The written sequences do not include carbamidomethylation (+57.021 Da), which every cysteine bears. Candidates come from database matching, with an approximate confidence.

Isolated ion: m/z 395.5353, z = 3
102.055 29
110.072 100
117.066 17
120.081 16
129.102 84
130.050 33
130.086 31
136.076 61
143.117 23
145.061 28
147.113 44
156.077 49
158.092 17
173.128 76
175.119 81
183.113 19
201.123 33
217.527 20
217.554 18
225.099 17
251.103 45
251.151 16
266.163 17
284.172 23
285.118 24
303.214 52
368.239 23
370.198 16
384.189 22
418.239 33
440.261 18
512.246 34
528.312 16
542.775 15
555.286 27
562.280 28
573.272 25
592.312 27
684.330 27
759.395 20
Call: SGGTVVEN[+0.9840]GVHK [0.99]
Modifications: deamidation on N8 | Chemical formula: C49H81N15O19 | Monoisotopic mass: 1183.5833 Da | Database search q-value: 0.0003
Fragment ions: {"imm H": 110.072, "y1-H2O": 129.102, "y1": 147.113, "y1-NH3": 130.086, "imm E": 102.055, "b2": 145.061, "y6": 684.330, "y5": 555.286, "b4-H2O": 285.118, "y2": 284.172, "b5-H2O": 384.189, "y4": 440.261, "y2-H2O": 266.163, "a2": 117.066}

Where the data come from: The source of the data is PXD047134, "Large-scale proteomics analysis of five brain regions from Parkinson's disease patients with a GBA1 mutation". The sample material stems from Homo sapiens. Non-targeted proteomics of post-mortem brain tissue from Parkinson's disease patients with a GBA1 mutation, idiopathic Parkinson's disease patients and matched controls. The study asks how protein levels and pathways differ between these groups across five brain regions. Digestion protease: trypsin. MS2 spectra: HCD, acquired on Q Exactive HF.